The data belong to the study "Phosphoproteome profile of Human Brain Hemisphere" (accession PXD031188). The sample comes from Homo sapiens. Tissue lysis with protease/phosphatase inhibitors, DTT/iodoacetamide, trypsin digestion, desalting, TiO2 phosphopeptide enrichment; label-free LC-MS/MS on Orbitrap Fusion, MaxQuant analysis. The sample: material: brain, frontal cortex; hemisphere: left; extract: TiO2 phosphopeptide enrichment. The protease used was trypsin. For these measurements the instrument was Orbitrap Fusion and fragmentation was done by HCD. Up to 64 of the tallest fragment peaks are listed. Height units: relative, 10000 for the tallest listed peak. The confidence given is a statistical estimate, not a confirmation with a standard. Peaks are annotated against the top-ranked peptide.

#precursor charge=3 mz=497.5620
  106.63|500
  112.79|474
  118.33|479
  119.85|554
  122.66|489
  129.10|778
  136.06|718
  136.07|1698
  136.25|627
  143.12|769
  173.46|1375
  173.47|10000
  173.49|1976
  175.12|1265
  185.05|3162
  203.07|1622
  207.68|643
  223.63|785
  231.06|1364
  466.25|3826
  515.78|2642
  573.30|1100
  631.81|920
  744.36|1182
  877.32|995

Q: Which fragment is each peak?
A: 175.12 -> y1 +R; 223.63 -> y3 2+ +RD; 466.25 -> y8 2+; 515.78 -> y9 2+ +V; 573.30 -> y10 2+ +D; 231.06 -> b2 +DD; 744.36 -> y6-NH3; 203.07 -> a2

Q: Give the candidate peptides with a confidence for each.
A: DDDDVAVTVDRDR, very high, 99%